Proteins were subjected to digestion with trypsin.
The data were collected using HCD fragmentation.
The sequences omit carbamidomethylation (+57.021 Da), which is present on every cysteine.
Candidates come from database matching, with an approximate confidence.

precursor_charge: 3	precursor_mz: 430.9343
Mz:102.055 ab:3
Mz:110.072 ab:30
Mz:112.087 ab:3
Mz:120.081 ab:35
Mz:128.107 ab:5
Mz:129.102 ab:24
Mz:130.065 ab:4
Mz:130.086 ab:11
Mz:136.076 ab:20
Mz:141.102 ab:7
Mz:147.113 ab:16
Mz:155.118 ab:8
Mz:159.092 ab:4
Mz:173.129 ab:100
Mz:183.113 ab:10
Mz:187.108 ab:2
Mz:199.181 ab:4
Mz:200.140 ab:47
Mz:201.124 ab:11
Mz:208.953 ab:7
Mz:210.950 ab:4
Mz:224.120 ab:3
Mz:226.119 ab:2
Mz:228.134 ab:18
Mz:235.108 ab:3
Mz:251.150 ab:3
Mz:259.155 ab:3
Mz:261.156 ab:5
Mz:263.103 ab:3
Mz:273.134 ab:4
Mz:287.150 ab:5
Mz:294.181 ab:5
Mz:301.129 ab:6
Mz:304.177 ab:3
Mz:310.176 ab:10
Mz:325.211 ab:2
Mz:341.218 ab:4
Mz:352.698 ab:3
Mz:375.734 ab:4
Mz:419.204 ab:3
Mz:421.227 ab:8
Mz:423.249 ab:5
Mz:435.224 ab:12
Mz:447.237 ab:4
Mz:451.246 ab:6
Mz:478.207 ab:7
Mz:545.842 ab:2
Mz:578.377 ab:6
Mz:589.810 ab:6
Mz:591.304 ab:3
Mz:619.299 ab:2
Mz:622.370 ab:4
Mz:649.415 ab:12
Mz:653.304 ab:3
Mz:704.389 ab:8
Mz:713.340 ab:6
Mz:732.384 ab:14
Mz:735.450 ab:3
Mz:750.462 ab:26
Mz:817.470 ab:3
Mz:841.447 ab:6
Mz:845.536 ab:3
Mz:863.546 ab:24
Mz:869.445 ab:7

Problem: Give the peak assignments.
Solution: y1 at 147.113, y4 at 578.377, y5 at 649.415, y5 2+ at 325.211, y6 at 750.462, y6 2+ at 375.734, y7 at 863.546, y9 2+ at 545.842, b2 at 201.124, y1-H2O at 129.102, y1-NH3 at 130.086, y7-H2O at 845.536, b2-H2O at 183.113, a2 at 173.129, internal-LN-CO at 200.140, internal-LN at 228.134, internal-FR at 304.177, internal-LNI at 341.218, immonium R-NH3 at 112.087, immonium F at 120.081

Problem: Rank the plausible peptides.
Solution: {"SLNILTAFRKK": "99%"}

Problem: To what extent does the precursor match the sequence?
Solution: The theoretical value, m/z 430.9346, yields a relative error of -0.7 ppm.